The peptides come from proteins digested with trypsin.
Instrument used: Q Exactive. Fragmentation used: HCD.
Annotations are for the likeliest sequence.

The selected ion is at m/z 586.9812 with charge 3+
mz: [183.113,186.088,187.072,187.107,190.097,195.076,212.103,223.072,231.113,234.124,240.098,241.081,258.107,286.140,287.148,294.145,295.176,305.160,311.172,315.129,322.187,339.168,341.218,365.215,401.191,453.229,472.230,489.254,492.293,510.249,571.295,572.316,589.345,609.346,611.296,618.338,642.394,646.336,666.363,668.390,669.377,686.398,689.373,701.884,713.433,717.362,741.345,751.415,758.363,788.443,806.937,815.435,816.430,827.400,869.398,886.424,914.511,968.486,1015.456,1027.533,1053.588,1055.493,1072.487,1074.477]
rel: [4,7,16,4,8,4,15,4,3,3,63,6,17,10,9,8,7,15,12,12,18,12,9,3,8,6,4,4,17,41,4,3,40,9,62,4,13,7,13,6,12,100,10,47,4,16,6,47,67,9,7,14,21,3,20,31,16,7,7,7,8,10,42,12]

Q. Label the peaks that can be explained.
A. {"y2 +FR": 322.187, "y4 +GL": 492.293, "y5 +P": 589.345, "y5^2": 295.176, "y6 +P": 686.398, "y7 +E": 815.435, "y8 +V": 914.511, "y10^2 +FR": 609.346, "y11^2 +N": 666.363, "y12^2 +A": 701.884, "y13^2 +V": 751.415, "b2 +EQ": 258.107, "y2-NH3": 305.160, "y5-NH3": 572.316, "y6-NH3": 669.377, "y9-NH3": 1053.588, "y14-NH3^2": 806.937, "b2-H2O": 240.098, "b2-NH3": 241.081, "b3-H2O": 339.168, "int(AN)": 186.088, "int(PPGL)": 365.215, "int(ANFR)": 489.254}

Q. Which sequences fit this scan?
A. EQVANFRVEPPGLFR
Confidence: 0.99
Likely co-fragmented peptide: VGEQFTGMFR (2+), giving b3 286.140, y3 453.229, y4 510.249, y5 611.296, y6 758.363, y7 886.424, y9 1072.487